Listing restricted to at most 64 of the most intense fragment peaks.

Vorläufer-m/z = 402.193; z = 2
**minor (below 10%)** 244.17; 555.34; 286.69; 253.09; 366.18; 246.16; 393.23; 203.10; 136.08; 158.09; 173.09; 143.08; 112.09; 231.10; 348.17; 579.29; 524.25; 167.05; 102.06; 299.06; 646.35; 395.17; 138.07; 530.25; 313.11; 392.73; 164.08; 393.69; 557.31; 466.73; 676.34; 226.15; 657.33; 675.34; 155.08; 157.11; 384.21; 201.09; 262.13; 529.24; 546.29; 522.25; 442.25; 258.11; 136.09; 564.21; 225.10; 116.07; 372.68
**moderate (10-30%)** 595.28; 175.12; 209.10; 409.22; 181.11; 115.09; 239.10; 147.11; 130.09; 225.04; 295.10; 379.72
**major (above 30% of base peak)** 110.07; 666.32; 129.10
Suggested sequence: HAADYAR (very high)
Theoretical neutral mass: 802.3722 Da
Bond coverage: 6 of 6
Order taken from the database: none
Explained peaks:
m/z 110.07: imm(H)
m/z 112.09: imm(R-NH3)
m/z 115.09: int. AA-CO
m/z 136.08: imm(Y)
m/z 143.08: int. AA
m/z 157.11: y1-H2O
m/z 158.09: y1-NH3
m/z 175.12: y1
m/z 181.11: a2
m/z 209.10: b2
m/z 246.16: y2
m/z 258.11: int. AAD
m/z 262.13: b3-H2O
m/z 395.17: b4
m/z 409.22: y3
m/z 524.25: y4
m/z 595.28: y5
m/z 666.32: y6

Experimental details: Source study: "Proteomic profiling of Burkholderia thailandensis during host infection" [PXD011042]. Species in the dataset: Homo sapiens and Burkholderia thailandensis. Recorded for this sample: extract: total lysate (input); fraction: gel band 9. The digest was prepared with trypsin. Tandem mass spectra were obtained on Q Exactive.